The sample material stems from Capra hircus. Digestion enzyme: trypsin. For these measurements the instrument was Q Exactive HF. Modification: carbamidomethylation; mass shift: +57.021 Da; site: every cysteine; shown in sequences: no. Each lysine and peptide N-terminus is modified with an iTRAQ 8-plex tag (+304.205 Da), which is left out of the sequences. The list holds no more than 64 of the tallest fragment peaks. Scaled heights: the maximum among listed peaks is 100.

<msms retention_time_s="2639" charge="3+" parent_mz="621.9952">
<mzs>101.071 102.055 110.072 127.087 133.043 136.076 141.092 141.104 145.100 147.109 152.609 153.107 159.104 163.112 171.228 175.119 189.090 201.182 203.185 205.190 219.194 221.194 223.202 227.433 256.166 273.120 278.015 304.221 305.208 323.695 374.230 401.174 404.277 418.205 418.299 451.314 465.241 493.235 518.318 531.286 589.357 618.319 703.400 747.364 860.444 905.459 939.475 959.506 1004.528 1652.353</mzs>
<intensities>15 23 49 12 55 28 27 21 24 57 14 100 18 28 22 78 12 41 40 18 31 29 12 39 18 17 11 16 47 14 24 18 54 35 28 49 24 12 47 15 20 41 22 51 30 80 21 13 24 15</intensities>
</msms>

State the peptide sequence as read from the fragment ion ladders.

Charge 3+ and m/z 621.9952 put the neutral mass of the precursor at 1862.964 Da.

The y series goes from the C-terminus, and its starting value is water plus a proton (19.018):
y1 175.119: +156.101 = R
y? 418.205: +243.086 = possibly D + Q, or E + N, or G + W
y? 531.286: +113.081 = L/I
y? 618.319: +87.033 = S
y? 747.364: +129.045 = E
y? 860.444: +113.080 = L/I
y? 959.506: +99.062 = V
Going from the last y ion to the whole peptide (MH+): 904.47 = a stretch of undetermined residues

b series, read from the N-terminus, starting from a proton (1.007):
b1 404.277: +403.270 = V with the terminal +304.21
b2 518.318: +114.041 = N
b3 589.357: +71.039 = A
b? 703.400: +114.043 = maybe N, or G + G
b? 905.459: +202.059 = possibly A + M, or D + S
b? 1004.528: +99.069 = V

Sequence with mass gaps: VNA[gap 114.043][gap 202.059]VLESL[gap 243.086]R. Any L could be I.

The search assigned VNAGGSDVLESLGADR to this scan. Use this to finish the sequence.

GG weighs 114.043, for the gap of 114.043.
SD weighs 202.059, for the gap of 202.059.
GAD weighs 243.086, for the gap of 243.086.
Peptide mass: 1862.964 Da (calculated).

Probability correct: 99%
Ions assigned:
* 175.119 = y1
* 418.205 = y4
* 531.286 = y5
* 618.319 = y6
* 747.364 = y7
* 860.444 = y8
* 959.506 = y9
* 404.277 = b1
* 518.318 = b2
* 589.357 = b3
* 703.400 = b5
* 905.459 = b7
* 1004.528 = b8
* 273.120 = y2-17
* 401.174 = y4-17
* 102.055 = imm E